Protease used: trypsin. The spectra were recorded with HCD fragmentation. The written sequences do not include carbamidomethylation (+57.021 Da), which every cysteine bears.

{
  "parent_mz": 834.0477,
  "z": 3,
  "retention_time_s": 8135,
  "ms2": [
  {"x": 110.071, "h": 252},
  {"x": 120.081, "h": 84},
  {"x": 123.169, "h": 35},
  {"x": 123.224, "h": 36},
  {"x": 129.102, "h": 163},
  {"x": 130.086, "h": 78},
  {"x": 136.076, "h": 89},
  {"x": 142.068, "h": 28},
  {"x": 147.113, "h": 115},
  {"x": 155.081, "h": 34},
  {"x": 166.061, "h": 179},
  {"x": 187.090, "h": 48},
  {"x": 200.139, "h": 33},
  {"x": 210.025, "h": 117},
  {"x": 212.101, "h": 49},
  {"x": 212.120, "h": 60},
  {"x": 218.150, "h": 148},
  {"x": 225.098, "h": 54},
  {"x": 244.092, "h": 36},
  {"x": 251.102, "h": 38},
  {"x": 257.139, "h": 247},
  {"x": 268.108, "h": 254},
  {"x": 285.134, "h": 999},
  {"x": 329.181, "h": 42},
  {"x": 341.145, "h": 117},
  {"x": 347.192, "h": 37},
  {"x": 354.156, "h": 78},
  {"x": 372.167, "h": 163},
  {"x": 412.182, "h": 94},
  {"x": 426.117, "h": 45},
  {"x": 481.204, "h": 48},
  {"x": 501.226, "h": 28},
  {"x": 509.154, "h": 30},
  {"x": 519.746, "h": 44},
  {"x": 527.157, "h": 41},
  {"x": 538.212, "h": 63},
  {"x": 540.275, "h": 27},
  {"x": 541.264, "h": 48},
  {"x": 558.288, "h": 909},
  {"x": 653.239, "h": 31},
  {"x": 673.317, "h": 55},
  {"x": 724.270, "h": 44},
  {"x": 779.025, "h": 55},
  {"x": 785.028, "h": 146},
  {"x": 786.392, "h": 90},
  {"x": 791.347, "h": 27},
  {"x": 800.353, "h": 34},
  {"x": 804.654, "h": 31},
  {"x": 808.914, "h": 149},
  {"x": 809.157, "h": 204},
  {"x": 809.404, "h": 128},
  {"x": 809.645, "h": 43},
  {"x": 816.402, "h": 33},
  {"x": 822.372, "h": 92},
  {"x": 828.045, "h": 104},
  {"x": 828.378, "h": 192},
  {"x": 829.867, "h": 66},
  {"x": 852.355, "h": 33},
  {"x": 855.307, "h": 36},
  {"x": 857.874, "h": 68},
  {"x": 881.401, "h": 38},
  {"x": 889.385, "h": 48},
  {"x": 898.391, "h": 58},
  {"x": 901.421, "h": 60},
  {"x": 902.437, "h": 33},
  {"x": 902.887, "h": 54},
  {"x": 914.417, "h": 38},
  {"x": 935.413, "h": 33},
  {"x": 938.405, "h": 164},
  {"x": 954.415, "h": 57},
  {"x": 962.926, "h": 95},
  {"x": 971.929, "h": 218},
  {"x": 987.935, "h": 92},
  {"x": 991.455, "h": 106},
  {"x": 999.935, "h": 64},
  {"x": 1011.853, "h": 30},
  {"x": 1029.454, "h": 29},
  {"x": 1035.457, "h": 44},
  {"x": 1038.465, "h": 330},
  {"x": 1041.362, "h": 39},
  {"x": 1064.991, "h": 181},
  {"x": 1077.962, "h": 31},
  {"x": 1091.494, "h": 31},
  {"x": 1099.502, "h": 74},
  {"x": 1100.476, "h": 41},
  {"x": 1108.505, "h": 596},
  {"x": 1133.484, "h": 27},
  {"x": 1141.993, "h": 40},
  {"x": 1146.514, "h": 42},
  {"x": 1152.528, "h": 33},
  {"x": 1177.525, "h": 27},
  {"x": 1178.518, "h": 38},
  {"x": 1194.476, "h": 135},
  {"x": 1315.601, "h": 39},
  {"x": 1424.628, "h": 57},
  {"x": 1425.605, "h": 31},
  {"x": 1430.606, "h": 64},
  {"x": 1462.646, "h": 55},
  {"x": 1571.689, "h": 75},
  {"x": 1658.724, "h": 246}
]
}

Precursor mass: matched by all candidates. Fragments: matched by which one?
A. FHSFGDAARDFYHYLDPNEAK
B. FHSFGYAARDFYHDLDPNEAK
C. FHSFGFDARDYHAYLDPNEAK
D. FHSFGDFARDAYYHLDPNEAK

Candidate B. In terms of matched b and y ions, the counts are 17 for A, 22 for B, 17 for C and 17 for D.

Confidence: high
Ion assignments: b2 (285.134); y5 (558.288); y19++ (1108.505); H immonium (110.071); a2 (257.139); b16++ (971.929); parent-NH3+++ (828.378); y18++ (1064.991); b3 (372.167); y1-H2O (129.102); y2 (218.150); y20+++ (785.028); internal PNE (341.145); y1 (147.113); y17++ (991.455); parent-H2O+++ (828.045); internal PNEA (412.182); y7 (786.392); Y immonium (136.076); F immonium (120.081); y1-NH3 (130.086); b3-H2O (354.156); y19-H2O++ (1099.502); b14++ (857.874); y8 (901.421); b12 (1462.646); y6 (673.317); internal HS (225.098); internal PN (212.101); y5-NH3 (541.264); internal HDLD (481.204); y9++ (519.746); y3-H2O (329.181); b19++ (1141.993); b15++ (914.417); b8 (881.401); y3 (347.192); internal NE (244.092); b13++ (800.353); b10 (1152.528); y2-H2O (200.139); b4-H2O (501.226); b19-NH3++ (1133.484); y5-H2O (540.275); b20++ (1177.525); b13-H2O++ (791.347)